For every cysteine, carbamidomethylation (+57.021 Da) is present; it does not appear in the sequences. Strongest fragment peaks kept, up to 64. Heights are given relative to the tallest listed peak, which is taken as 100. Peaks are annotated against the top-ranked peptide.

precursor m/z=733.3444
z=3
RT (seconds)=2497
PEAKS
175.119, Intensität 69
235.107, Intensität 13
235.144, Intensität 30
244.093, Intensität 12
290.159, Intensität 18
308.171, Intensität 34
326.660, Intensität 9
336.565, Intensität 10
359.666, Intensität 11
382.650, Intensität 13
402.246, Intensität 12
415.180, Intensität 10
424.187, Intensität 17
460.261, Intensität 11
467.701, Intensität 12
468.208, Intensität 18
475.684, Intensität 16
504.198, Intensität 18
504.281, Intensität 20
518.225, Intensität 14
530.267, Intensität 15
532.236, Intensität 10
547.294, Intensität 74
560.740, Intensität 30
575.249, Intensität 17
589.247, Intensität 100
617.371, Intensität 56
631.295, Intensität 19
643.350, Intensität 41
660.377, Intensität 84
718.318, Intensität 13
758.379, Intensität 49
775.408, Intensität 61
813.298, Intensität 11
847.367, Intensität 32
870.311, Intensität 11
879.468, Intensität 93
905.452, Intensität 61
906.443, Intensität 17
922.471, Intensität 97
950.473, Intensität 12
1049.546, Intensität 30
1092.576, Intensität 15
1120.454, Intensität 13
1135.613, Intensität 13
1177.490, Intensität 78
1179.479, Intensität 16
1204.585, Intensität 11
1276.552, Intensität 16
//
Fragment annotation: y1 at 175.119, EGG internal at 244.093, b3-H2O at 290.159, b3 at 308.171, b7²⁺ at 359.666, b8-H2O²⁺ at 415.180, b8²⁺ at 424.187, y3 at 460.261, b9²⁺ at 467.701, y4-NH3 at 530.267, y4 at 547.294, b11²⁺ at 560.740, b12²⁺ at 589.247, b6 at 631.295, y5-NH3 at 643.350, y5 at 660.377, b7 at 718.318, y6-NH3 at 758.379, y6 at 775.408, b8 at 847.367, y7-NH3 at 905.452, y7 at 922.471, b11 at 1120.454, b12 at 1177.490, b13 at 1276.552
What it could be:
#1 GIHGEHSESEGGVFDLSNK[+43.0058]R (probable, 90%)
Modified residues: carbamylation on K19
Chemical formula: C91H140N30O34
Theoretical neutral mass: 2197.0148 Da
Protein's organism: Dreissena polymorpha
Measured neutral mass: 2197.011 Da
Order not fixed by the main ion series: G1-H3, G4-H6, E10-G11, N18-K19

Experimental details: The sample under study is from Dreissena polymorpha. Enzyme: trypsin. Acquisition instrument: Q Exactive HF.